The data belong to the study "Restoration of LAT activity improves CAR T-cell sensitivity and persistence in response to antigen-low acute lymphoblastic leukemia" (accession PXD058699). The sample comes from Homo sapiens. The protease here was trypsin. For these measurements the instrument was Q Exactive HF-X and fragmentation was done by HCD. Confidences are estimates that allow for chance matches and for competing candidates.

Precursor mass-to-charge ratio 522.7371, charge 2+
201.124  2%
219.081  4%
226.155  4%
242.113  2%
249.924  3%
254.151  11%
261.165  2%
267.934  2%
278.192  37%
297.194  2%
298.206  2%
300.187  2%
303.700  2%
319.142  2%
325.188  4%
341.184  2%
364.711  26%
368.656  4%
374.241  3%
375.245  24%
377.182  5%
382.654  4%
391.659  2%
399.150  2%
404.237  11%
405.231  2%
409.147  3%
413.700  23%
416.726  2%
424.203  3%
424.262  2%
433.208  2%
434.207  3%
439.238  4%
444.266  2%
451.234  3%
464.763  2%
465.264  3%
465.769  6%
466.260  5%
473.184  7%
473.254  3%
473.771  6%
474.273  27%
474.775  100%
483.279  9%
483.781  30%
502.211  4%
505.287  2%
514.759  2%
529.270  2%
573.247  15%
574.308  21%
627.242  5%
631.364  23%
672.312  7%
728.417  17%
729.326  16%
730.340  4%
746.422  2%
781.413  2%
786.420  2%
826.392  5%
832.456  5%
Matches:
#1 MSPGVAGS[Phospho]PR[Label:13C(6)], probability 99%
Modified residues: phosphorylation on S8 and a heavy SILAC label on R10
Elemental formula: C33[13C]6H68N13O16PS
Theoretical neutral mass: 1043.4567 Da
Mass error: +2.9 ppm
Bonds covered: 6 of 9
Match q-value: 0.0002
From protein: Nuclear receptor coactivator 2 (NCOA2, Q15596)
Organism: Homo sapiens
Precursor neutral mass: 1043.460 Da
Assigned peaks:
219.081,b2
242.113,int SPG
254.151,int PGV
261.165,y2-NH3
278.192,y2
325.188,int PGVA
341.184,int SPGV
364.711,y8-H3PO4 2+
404.237,y4-H3PO4
413.700,y8 2+
502.211,y4
573.247,y5
631.364,y7-H3PO4
672.312,y6
728.417,y8-H3PO4
729.326,y7
826.392,y8